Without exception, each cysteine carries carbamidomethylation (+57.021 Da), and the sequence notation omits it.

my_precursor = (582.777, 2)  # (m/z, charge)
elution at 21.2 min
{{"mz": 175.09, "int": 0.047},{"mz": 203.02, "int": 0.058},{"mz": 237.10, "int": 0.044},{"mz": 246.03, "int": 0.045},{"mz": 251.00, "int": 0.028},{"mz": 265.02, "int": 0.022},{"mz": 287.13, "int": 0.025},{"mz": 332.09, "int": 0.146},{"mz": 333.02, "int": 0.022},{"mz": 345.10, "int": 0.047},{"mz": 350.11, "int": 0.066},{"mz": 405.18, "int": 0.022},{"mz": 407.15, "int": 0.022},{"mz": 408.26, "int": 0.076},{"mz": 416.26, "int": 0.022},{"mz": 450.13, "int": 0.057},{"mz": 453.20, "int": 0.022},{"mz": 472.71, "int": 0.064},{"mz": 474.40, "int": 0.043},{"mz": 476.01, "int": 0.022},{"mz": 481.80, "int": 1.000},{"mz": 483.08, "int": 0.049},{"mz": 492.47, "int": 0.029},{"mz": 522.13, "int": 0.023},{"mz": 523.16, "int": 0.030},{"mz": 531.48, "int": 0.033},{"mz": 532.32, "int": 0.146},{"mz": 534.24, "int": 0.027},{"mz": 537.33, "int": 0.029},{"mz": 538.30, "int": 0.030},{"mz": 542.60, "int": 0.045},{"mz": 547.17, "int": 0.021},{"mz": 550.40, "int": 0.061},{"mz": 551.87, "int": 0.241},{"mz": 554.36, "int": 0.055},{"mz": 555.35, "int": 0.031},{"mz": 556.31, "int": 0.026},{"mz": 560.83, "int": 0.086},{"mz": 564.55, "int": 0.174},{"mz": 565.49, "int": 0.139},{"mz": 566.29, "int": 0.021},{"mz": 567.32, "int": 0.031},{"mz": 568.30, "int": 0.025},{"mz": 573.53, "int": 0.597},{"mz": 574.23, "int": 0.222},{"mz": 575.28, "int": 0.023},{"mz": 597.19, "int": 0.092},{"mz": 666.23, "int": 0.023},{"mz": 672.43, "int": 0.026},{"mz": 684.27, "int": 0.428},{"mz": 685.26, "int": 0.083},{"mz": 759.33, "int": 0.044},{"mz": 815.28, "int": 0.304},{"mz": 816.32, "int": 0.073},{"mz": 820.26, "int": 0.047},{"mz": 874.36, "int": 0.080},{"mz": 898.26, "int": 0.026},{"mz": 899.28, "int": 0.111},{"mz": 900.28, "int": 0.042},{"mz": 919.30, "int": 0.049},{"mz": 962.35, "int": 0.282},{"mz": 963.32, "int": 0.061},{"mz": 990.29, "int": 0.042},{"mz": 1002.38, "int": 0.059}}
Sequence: TTFMSDHVAR
Confidence in the match: confident
PTMs: none | Formula: C49H77N15O16S | Explained intensity: 61% | Bonds covered: 8 of 9 | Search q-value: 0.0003
Marked peaks: b2 203.02; y2 246.03; b3-H2O 332.09; y3 345.10; b3 350.11; a4 453.20; y8++ 481.80; y9++ 532.32; precursor-H2O++ 573.53; y5 597.19; y6-H2O 666.23; y6 684.27; y6 M+1 685.26; y7 815.28; y7 M+1 816.32; b7 820.26; b8 919.30; y8 962.35; y8 M+1 963.32; b9 990.29

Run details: Tandem mass spectra were obtained on Orbitrap Fusion ETD by means of CID fragmentation. Expect fragment mass errors of up to 0.5 m/z. Origin: chemical peptide synthesis.